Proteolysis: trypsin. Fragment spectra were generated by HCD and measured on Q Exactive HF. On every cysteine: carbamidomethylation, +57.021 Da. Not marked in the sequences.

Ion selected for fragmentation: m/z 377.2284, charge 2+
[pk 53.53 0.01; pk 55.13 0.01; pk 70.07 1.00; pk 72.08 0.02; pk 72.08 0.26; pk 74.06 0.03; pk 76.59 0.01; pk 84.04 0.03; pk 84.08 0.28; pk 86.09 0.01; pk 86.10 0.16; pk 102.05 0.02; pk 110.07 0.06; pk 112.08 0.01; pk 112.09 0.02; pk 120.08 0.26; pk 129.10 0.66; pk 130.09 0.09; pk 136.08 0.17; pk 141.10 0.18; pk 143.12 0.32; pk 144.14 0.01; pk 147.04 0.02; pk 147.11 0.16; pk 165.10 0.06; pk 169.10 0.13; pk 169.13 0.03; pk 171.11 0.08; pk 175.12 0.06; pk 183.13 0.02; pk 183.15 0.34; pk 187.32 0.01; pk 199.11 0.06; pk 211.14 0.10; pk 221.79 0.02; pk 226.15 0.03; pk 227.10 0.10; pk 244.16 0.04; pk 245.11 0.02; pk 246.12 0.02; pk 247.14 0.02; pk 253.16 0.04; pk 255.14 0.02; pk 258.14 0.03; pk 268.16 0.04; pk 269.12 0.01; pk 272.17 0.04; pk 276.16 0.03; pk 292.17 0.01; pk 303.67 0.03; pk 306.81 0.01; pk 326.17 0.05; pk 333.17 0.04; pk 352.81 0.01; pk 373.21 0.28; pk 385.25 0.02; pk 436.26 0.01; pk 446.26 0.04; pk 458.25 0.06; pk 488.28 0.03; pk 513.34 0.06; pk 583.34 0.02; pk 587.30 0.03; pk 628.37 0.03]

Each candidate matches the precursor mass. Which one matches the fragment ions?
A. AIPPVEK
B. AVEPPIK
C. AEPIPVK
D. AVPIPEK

D: AVPIPEK.

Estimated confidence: fairly high, 90%
Matched peaks: {"70.07": "imm P", "72.08": "imm V", "84.04": "imm E-H2O", "84.08": "imm K-NH3", "86.10": "imm L/I", "102.05": "imm E", "129.10": "y(1)-H2O+", "130.09": "y(1)-NH3+", "143.12": "a(2)+", "147.11": "y(1)+", "171.11": "b(2)+", "183.15": "int PI-CO", "199.11": "int PE-CO", "211.14": "int PI", "227.10": "int PE", "258.14": "y(2)-H2O+", "268.16": "b(3)+", "276.16": "y(2)+", "373.21": "y(3)+", "583.34": "y(5)+"}